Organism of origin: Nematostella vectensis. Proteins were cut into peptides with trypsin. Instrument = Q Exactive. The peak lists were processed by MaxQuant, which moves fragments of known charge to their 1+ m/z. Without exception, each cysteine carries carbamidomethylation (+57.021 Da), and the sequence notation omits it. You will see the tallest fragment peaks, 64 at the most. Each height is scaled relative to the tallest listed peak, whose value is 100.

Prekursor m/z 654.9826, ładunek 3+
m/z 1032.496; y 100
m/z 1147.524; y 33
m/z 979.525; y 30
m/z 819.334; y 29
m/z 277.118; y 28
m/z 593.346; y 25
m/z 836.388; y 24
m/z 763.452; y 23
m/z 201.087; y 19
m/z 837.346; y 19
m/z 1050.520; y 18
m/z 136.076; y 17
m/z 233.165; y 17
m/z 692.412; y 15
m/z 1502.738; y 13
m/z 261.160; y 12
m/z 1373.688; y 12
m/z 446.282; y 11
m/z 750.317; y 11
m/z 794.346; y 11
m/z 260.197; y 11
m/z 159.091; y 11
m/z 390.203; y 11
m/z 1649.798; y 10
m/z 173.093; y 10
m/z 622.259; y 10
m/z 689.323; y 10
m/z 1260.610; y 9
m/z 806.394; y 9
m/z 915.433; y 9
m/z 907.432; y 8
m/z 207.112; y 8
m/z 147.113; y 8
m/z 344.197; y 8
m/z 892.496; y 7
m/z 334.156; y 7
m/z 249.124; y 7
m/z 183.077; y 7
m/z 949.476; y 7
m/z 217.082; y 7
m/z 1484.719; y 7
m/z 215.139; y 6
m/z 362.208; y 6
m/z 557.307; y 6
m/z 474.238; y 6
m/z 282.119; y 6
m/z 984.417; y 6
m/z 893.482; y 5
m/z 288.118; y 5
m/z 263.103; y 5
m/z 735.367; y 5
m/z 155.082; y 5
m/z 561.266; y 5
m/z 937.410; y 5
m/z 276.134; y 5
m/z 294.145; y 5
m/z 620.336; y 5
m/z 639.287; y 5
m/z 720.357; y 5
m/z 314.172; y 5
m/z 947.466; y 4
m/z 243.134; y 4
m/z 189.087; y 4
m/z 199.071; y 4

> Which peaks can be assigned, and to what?
979.525  y(8)+
819.334  b(8)-H2O+
593.346  y(4)+
763.452  y(6)+
837.346  b(8)+
692.412  y(5)+
446.282  y(3)+
750.317  b(7)+
260.197  y(2)+
159.091  imm(W)
622.259  b(6)+
147.113  y(1)+
892.496  y(7)+
282.119  b(3)+
984.417  b(9)+
288.118  SEA internal

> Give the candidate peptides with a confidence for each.
  GSHPNEQSFSEAVFWLK, 99%

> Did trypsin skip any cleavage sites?
There are none.

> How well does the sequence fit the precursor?
Error -0.6 ppm vs. calculated m/z 654.9830.

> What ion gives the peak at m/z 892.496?
m/z 892.496 is y(7)+: the last 7 residues (EAVFWLK), charge 1+.